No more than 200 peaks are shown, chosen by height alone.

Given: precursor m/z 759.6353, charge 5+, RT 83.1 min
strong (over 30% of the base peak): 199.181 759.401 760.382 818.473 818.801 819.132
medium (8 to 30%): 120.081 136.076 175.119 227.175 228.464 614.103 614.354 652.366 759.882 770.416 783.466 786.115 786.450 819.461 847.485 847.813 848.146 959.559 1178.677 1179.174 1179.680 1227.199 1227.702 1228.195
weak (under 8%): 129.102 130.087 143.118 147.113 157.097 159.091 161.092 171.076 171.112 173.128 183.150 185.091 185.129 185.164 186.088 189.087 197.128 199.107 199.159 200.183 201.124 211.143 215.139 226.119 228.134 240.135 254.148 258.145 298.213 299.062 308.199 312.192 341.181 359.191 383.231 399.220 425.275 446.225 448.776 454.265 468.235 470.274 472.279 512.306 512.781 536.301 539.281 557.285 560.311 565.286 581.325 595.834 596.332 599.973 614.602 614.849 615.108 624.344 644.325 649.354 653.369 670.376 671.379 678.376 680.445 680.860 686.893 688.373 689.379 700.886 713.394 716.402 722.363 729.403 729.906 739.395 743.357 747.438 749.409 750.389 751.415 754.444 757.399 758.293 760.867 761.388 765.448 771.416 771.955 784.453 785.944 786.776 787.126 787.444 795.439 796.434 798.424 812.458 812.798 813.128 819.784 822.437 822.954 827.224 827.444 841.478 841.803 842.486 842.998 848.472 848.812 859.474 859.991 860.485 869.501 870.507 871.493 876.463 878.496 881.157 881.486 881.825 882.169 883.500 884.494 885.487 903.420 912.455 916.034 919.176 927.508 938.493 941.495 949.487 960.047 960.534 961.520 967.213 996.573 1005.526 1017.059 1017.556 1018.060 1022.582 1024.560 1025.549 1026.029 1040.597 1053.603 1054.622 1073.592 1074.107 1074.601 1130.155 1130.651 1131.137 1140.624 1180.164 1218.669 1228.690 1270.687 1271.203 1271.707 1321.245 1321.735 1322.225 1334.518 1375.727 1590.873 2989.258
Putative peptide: LIASSPTLISGITSPPLLDSIKTIQGHGLLGPPKSER
Estimated confidence: confident, 99%
Elemental formula: C170H289N45O52
Calculated mass: 3793.1353 Da
Precursor mass error: +1.3 ppm
Intensity explained: 59%
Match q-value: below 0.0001
Residues whose order the peaks leave open: P6-T7, I9-G11, T23-I24, P32-E36
Fragment annotation: 143.118 [int. GI-28]; 157.097 [int. SP-28]; 161.092 [int. TS-28]; 171.076 [int. TS-18]; 171.112 [int. GI]; 173.128 [int. IS-28]; 175.119 [y1]; 183.150 [int. PL-28]; 185.091 [int. SP]; 185.129 [int. IA]; 186.088 [int. QG]; 189.087 [int. TS]; 197.128 [int. TL-18]; 199.107 [int. PT]; 199.181 [a2]; 200.183 [a2+i]; 201.124 [int. IS]; 211.143 [int. PL]; 215.139 [int. TL]; 227.175 [b2]; 240.135 [int. ISG-18]; 258.145 [int. ISG]; 298.213 [b3]; 308.199 [int. PPL]; 312.192 [int. PTL]; 359.191 [int. IASS]; 399.220 [int. SPTL]; 425.275 [int. PTLI]; 454.265 [b5-18]; 472.279 [b5]; 512.306 [int. PTLIS]; 539.281 [int. PPKSE]; 595.834 [y11^2]; 596.332 [y11^2+i]; 624.344 [y12^2]; 652.366 [b7-18]; 653.369 [b7-18+i]; 670.376 [b7]; 671.379 [b7+i]; 678.376 [y19^3]; 688.373 [y13^2]; 713.394 [y6]; 765.448 [b8-18]; 770.416 [y7]; 771.416 [y7+i]; 783.466 [b8]; 786.115 [y22^3]; 786.450 [y22^3+i]; 795.439 [y15^2]; 818.473 [y23^3]; 818.801 [y23^3+i]; 819.132 [y23^3+2i]; 819.461 [y23^3+3i]; 847.485 [y24^3]; 847.813 [y24^3+i]; 848.146 [y24^3+2i]; 859.474 [y16^2]; 881.157 [y25^3]; 881.486 [y25^3+i]; 881.825 [y25^3+2i]; 883.500 [y8]; 916.034 [y17^2]; 959.559 [y18^2]; 996.573 [y9]; 1017.059 [y19^2]; 1017.556 [y19^2+i]; 1018.060 [y19^2+2i]; 1022.582 [b11-18]; 1040.597 [b11]; 1053.603 [y10]; 1073.592 [y20^2]; 1130.155 [y21^2]; 1130.651 [y21^2+i]; 1178.677 [y22^2]; 1179.174 [y22^2+i]; 1179.680 [y22^2+2i]; 1218.669 [y23-17^2]; 1227.199 [y23^2]; 1227.702 [y23^2+i]; 1228.195 [y23^2+2i]; 1228.690 [y23^2+3i]; 1321.245 [y25^2]; 1375.727 [y13]

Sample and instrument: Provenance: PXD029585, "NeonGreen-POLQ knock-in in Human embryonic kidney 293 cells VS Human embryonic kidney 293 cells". The origin of the sample is Homo sapiens. The sample: strain: HEK-293T; material: nuclear extract; extract: mNeonGreen-Trap immunoprecipitation. The protease used was trypsin. Acquisition details: instrument Orbitrap Exploris 480, fragmentation HCD.